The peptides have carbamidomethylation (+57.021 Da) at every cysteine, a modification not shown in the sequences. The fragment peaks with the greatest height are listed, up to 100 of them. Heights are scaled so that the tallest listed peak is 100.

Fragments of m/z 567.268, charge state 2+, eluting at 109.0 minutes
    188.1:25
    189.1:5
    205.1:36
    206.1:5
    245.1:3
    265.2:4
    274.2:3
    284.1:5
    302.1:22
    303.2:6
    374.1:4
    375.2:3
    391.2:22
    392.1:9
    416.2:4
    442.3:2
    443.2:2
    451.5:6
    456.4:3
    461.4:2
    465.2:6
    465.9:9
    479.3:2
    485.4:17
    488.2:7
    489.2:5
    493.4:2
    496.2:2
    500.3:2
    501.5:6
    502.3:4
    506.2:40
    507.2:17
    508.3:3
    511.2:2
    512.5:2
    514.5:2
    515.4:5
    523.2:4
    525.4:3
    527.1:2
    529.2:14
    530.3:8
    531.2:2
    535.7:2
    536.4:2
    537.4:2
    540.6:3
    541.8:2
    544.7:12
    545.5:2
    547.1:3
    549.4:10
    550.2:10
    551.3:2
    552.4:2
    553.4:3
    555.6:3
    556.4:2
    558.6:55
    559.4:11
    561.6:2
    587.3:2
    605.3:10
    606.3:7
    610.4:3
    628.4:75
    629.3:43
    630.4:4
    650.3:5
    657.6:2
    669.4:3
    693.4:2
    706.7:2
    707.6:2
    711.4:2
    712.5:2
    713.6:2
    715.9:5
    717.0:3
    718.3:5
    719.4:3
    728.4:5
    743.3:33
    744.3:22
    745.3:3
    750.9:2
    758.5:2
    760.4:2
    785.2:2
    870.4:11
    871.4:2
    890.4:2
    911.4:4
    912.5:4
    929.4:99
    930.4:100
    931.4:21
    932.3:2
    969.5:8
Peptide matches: {"KDGDLVDWW": "almost certain, 99%"}
Modified residues: none
Molecular formula: C53H72N12O16
Calculated monoisotopic mass: 1132.5189 Da
Matched intensity: 45%
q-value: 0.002
Protein: Neprilysin (MME, P08473)
Protein's organism: Homo sapiens
Annotated peaks:
929.4: b8
628.4: b6
558.6: prec-H2O 2+
506.2: y3
205.1: y1
743.3: b7
391.2: y2
507.2: y3 isotope
529.2: b5
605.3: y4
488.2: y3-H2O
718.3: y5
284.1: b3-NH3
911.4: b8-H2O
416.2: b4
610.4: b6-H2O
719.4: y5 isotope
890.4: y7
511.2: b5-H2O
587.3: y4-H2O

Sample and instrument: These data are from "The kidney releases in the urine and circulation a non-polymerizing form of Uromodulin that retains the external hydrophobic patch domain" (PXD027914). Source organism: Homo sapiens. Recorded for this sample: method: Orbitrap Fusion Lumos, chymotrypsin digest, CID. Digestion: chymotrypsin. Peptide fragmentation: CID. Fragment m/z values are accurate only to about 0.5.